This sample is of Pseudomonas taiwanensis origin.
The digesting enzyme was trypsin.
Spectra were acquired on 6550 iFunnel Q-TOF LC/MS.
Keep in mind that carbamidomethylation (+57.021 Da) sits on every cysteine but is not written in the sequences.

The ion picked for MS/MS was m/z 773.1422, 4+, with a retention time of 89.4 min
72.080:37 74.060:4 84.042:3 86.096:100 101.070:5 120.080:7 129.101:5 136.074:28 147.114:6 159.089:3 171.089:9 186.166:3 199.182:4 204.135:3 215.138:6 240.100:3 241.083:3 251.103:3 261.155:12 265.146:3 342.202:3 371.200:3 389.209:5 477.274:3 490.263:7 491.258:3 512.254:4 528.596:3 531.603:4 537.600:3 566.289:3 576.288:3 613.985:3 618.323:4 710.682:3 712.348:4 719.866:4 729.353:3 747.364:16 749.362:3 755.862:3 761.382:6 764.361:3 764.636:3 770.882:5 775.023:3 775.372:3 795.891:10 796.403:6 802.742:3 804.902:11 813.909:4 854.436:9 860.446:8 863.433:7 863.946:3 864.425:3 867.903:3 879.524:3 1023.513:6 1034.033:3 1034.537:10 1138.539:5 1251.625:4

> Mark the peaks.
* 86.096 = immonium L/I
* 72.080 = immonium V
* 136.074 = immonium Y
* 747.364 = y_7
* 261.155 = y_3
* 804.902 = b_15-H2O++
* 854.436 = b_16-H2O++
* 860.446 = y_8
* 490.263 = y_5
* 120.080 = immonium F
* 863.433 = b_16++
* 147.114 = y_1
* 1023.513 = y_9
* 761.382 = b_14-H2O++
* 129.101 = y_1-H2O
* 389.209 = y_4
* 1138.539 = y_10
* 101.070 = immonium Q
* 512.254 = y_9++
* 618.323 = y_6
* 74.060 = y_1++
* 813.909 = b_15++
* 1251.625 = y_11
* 719.866 = b_13++
* 204.135 = y_2
* 729.353 = y_7-H2O
* 342.202 = internal VLE
* 1034.033 = b_19++

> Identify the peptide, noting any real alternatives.
VPVLETEHGFLSETSVILDYIEQTQGGK (prob. 0.99)